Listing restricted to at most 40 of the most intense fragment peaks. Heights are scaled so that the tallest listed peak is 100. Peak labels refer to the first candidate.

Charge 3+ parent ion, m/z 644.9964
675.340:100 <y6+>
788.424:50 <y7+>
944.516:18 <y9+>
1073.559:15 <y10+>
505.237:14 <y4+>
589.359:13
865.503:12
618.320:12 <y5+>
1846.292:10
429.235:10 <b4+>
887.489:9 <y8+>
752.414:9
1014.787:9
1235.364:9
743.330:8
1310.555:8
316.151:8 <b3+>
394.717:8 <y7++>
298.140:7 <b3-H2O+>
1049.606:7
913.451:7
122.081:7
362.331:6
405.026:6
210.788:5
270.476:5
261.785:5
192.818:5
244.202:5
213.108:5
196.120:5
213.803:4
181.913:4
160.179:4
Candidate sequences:
1) DSLINSMVEGVLGINESR	almost certain, 99%
PTMs: none
Calculated monoisotopic mass: 1931.9622 Da
Bonds covered: 9 of 17
Order taken from the database: D1-L3, N5-V8, N15-R18

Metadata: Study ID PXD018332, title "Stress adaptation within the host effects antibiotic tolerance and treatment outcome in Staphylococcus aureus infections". Sample species: Staphylococcus aureus. Sample details: extract: insoluble protein fraction, trypsin digest. Digestion was done with trypsin. The experiment used Q Exactive as its mass spectrometer.